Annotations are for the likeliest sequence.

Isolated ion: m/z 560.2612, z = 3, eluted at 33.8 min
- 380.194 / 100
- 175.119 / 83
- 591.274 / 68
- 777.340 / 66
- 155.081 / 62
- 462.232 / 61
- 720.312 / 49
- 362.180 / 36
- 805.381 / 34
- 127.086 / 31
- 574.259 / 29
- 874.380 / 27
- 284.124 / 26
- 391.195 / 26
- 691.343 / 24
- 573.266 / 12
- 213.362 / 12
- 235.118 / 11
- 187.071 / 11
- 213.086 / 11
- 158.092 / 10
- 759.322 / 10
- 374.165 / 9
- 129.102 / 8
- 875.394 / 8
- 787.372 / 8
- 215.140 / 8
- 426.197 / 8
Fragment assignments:
m/z 175.12: y1
m/z 391.20: y3
m/z 462.23: y4
m/z 591.27: y5
m/z 720.31: y6
m/z 777.34: y7
m/z 380.19: b3
m/z 691.34: b6
m/z 805.38: b7
m/z 158.09: y1-NH3
m/z 374.17: y3-NH3
m/z 573.27: y5-H2O
m/z 759.32: y7-H2O
m/z 362.18: b3-H2O
m/z 574.26: b5-H2O
m/z 787.37: b7-H2O
m/z 215.14: a2
m/z 127.09: int. PG-CO
m/z 155.08: int. PG
m/z 187.07: int. GE
m/z 213.09: int. PD
m/z 235.12: int. HP
m/z 284.12: int. PGE
m/z 426.20: int. PDVN
Peptide matches: {"ELHPDVNPGEEASER": "99%"}
Modifications: none | Theoretical neutral mass: 1677.7594 Da | Cleavages seen: 9 of 14 | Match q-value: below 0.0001

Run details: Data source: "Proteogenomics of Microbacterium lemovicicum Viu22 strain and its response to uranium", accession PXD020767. Material from Microbacterium sp. LEw-1055 was analysed. Digest: trypsin. Mass spectrometer: Q Exactive HF.